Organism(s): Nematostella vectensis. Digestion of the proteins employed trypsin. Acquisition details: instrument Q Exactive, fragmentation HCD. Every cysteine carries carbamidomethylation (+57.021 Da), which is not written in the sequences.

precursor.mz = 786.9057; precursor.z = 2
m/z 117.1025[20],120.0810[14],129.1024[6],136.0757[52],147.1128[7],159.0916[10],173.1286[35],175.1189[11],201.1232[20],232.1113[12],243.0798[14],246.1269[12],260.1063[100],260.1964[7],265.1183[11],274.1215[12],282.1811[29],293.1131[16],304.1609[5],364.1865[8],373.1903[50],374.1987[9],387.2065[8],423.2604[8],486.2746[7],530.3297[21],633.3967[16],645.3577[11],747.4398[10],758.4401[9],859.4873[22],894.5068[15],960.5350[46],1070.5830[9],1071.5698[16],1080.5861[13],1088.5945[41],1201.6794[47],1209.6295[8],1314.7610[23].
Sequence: SLYEWFNPLYLK
Probability: 0.99
Mods: none
Monoisotopic mass: 1571.8024 Da
Precursor mass error: -3.5 ppm
Bond coverage: 9 of 11
Observed mass: 1571.797 Da
Peak identities: 120.08: F immonium; 129.10: y1-H2O+; 136.08: Y immonium; 147.11: y1+; 159.09: W immonium; 173.13: a2+; 201.12: b2+; 260.20: y2+; 364.19: b3+; 423.26: y3+; 633.40: y5+; 747.44: y6+; 894.51: y7+; 1080.59: y8+; 1209.63: y9+